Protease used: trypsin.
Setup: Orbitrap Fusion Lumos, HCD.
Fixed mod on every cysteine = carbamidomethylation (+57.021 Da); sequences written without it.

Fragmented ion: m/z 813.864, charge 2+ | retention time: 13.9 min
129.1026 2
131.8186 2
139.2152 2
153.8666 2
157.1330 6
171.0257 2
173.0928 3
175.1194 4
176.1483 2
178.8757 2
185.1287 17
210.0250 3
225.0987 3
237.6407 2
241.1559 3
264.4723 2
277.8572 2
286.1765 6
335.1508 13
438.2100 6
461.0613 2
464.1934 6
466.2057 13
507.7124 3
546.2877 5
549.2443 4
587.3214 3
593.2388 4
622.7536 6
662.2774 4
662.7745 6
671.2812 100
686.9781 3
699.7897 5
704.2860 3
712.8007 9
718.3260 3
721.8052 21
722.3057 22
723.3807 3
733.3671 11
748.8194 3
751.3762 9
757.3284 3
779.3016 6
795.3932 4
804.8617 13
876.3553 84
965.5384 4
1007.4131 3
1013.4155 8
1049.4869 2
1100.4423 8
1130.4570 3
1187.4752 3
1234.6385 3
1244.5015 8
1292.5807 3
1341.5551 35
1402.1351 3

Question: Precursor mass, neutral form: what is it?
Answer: Result 1625.713 Da; calc: (m/z − 1.00728) × 2.

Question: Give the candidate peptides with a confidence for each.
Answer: LATPGSSHPGEEECR 99%

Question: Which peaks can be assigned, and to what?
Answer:
157.1330  a2
173.0928  internal AT
175.1194  y1
185.1287  b2
225.0987  internal SH
286.1765  b3
335.1508  y2
464.1934  y3
466.2057  internal PGSSH
593.2388  y4
622.7536  y11^2+
662.2774  y12-H2O^2+
662.7745  y12-H2O^2+ 13C
671.2812  y12^2+
712.8007  y13-H2O^2+
721.8052  y13^2+
722.3057  y13^2+ 13C
723.3807  a8
733.3671  b8-H2O
751.3762  b8
757.3284  y14^2+
779.3016  y6
804.8617  prec-H2O^2+
876.3553  y7
1013.4155  y8
1100.4423  y9
1187.4752  y10
1244.5015  y11
1292.5807  b13
1341.5551  y12

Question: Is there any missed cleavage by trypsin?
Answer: No missed cleavages.